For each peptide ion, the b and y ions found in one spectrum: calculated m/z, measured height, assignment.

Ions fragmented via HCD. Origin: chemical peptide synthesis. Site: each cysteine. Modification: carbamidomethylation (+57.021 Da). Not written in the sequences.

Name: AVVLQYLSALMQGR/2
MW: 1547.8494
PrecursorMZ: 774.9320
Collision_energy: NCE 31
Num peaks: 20
171.113 41 b2
175.119 13 y1
232.140 8 y2
270.181 68 b3
360.199 12 y3
383.265 12 b4
438.242 2 y8++
491.239 26 y4
511.324 6 b5
583.803 2 y10++
604.324 21 y5
674.387 11 b6
675.361 32 y6
762.393 83 y7
787.471 6 b7
875.477 76 y8
1038.540 100 y9
1166.599 72 y10
1279.683 32 y11
1378.751 9 y12

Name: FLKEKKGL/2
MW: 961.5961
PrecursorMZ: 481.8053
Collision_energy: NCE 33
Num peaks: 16
132.102 4 y1
189.123 10 y2
261.160 14 b2
317.218 23 y3
351.729 40 y6++
387.747 8 b6++
389.255 2 b3
408.271 41 y7++
416.258 6 b7++
445.313 21 y4
518.297 11 b4
574.356 34 y5
646.392 3 b5
702.451 100 y6
774.487 3 b6
815.535 16 y7

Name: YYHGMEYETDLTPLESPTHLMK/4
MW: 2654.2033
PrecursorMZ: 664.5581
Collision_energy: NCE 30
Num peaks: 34
147.113 12 y1
278.153 11 y2
363.702 7 y6++
384.874 10 y10+++
391.152 4 b6++
391.237 6 y3
407.218 8 y7++
418.557 1 y11+++
464.193 13 b3
472.684 6 b7++
521.214 7 b4
528.281 11 y9++
537.205 7 b8++
576.808 100 y10++
587.729 5 b9++
627.332 34 y11++
629.344 5 y5
645.243 8 b10++
652.255 12 b5
683.874 3 y12++
726.397 28 y6
741.387 5 y13++
752.308 1 b12++
781.297 48 b6
791.911 9 y14++
813.429 36 y7
937.964 1 y16++
942.471 40 y8
944.361 25 b7
1055.555 17 y9
1073.403 18 b8
1152.608 50 y10
1253.656 4 y11
1289.478 14 b10

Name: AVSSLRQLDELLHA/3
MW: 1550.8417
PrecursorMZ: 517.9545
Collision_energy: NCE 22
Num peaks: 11
171.113 15 b2
227.114 2 y2
258.145 1 b3
547.801 1 y9++
582.325 2 y5
604.343 2 y10++
647.859 8 y11++
663.375 3 b12++
691.375 100 y12++
697.352 2 y6
740.910 2 y13++

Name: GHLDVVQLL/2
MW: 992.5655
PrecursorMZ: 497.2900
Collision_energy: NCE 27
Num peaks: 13
132.102 29 y1
195.088 4 b2
245.186 57 y2
308.172 5 b3
311.171 25 b6++
373.245 5 y3
375.201 36 b7++
423.199 8 b4
431.743 7 b8++
522.267 50 b5
621.336 63 b6
749.394 100 b7
862.478 20 b8

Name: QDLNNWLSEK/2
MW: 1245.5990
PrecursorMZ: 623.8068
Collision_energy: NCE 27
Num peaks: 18
147.113 22 y1
244.093 32 b2
276.155 15 y2
357.177 14 b3
363.187 100 y3
445.722 3 y7++
471.220 3 b4
476.271 47 y4
502.264 6 y8++
585.263 2 b5
662.351 39 y5
771.342 3 b6
776.394 40 y6
884.426 2 b7
890.437 50 y7
1003.521 38 y8
1100.501 2 b9
1118.548 16 y9

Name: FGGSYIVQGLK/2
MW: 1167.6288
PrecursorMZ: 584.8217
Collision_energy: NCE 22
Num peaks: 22
147.113 35 y1
205.097 100 b2
260.197 5 y2
262.119 42 b3
317.218 51 y3
349.151 44 b4
410.750 7 y7++
445.277 41 y4
454.266 3 y8++
482.777 14 y9++
511.287 8 y10++
512.214 23 b5
544.345 76 y5
625.298 18 b6
657.429 62 y6
724.366 8 b7
820.493 49 y7
852.425 8 b8
907.525 18 y8
909.446 2 b9
964.546 51 y9
1021.568 47 y10

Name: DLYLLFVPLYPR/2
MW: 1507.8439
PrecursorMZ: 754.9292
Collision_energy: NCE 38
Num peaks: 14
175.119 10 y1
229.118 71 b2
272.172 32 y2
392.182 80 b3
435.235 10 y3
505.266 20 b4
548.319 3 y4
618.350 3 b5
645.372 100 y5
744.440 39 y6
891.509 86 y7
1004.593 55 y8
1117.677 23 y9
1280.740 4 y10

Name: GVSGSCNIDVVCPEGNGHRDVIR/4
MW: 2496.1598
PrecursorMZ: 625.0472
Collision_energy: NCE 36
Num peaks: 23
157.097 5 b2
175.119 12 y1
244.129 2 b3
288.203 2 y2
301.151 2 b4
387.271 10 y3
398.233 2 y6++
417.218 5 y11+++
470.562 2 y12+++
502.298 2 y4
512.276 17 y9++
576.797 7 y10++
625.323 100 y11++
662.256 2 b7
705.339 38 y12++
754.873 17 y13++
775.340 2 b8
804.407 11 y14++
861.921 16 y15++
890.367 6 b9
918.463 2 y16++
975.484 2 y17++
989.436 4 b10

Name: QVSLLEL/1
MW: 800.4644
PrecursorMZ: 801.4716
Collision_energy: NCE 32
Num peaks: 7
228.134 100 b2
261.145 21 y2
315.166 85 b3
374.229 23 y3
428.250 55 b4
541.334 27 b5
670.377 16 b6

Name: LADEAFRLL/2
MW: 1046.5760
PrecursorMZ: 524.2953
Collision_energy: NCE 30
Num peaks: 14
132.102 3 y1
185.128 41 b2
245.186 3 y2
300.155 16 b3
401.287 7 y3
402.206 4 b7++
429.198 3 b4
548.355 31 y4
619.393 39 y5
748.435 28 y6
803.405 5 b7
863.462 100 y7
916.489 4 b8
934.499 48 y8

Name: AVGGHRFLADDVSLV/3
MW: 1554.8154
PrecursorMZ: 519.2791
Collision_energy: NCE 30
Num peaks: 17
118.086 36 y1
171.113 5 b2
231.170 13 y2
419.738 4 b8++
422.215 2 b5
455.256 6 b9++
512.770 13 b10++
570.283 100 b11++
619.817 36 b12++
663.333 48 b13++
719.875 2 b14++
725.384 1 b7
838.468 5 b8
909.505 2 b9
1024.532 2 b10
1139.559 6 b11
1325.660 2 b13